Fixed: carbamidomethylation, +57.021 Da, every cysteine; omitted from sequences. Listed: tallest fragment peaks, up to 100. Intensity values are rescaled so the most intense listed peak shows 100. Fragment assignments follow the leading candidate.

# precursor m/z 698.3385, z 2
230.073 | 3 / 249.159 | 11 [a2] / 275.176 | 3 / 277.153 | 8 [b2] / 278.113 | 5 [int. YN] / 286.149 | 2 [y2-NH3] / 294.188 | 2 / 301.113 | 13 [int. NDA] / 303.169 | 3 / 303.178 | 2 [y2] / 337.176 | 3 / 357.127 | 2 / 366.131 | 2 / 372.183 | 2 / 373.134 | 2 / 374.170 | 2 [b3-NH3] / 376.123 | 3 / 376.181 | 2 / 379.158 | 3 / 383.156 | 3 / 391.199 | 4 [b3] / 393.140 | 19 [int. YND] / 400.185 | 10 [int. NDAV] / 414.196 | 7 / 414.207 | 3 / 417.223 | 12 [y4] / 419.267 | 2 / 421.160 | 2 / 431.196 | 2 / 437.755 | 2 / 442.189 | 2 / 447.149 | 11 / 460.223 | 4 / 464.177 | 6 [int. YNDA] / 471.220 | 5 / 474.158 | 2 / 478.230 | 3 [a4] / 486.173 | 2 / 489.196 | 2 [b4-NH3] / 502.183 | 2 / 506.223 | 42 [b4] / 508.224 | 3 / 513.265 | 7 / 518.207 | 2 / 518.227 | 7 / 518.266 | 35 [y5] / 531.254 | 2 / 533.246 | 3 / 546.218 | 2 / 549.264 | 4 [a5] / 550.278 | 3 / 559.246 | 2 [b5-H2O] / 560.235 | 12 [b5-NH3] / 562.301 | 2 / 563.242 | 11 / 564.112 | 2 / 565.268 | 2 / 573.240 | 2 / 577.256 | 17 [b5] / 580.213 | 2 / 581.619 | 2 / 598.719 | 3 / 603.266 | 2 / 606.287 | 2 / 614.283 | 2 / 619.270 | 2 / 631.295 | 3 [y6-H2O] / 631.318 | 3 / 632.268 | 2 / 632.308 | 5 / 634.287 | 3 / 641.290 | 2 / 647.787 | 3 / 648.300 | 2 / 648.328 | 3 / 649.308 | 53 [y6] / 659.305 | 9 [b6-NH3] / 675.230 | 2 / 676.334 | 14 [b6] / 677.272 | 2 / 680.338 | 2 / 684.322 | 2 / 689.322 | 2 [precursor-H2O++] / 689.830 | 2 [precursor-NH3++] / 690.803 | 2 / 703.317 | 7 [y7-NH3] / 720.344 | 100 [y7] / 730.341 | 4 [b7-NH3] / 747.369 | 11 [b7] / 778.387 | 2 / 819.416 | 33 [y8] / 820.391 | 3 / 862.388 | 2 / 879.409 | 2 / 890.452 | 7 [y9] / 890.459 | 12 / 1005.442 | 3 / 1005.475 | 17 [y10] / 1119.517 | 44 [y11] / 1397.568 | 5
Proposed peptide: LYNDAVAMTGGQR [0.99]
Formula: C58H94N18O20S | Calculated monoisotopic mass: 1394.6612 Da | Precursor mass error: +0.9 ppm | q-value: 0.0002 | Protein's organism: Caulobacter vibrioides | Termini: one end was not made by the enzyme

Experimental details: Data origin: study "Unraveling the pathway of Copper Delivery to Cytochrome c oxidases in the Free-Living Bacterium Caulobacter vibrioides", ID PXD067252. The analysed material came from Caulobacter vibrioides NA1000. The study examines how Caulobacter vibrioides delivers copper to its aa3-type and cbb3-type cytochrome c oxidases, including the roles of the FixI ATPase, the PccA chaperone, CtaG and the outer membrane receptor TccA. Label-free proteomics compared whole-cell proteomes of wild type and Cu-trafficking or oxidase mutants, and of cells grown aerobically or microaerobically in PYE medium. The proteins underwent trypsin digestion. The instrument used was timsTOF Pro.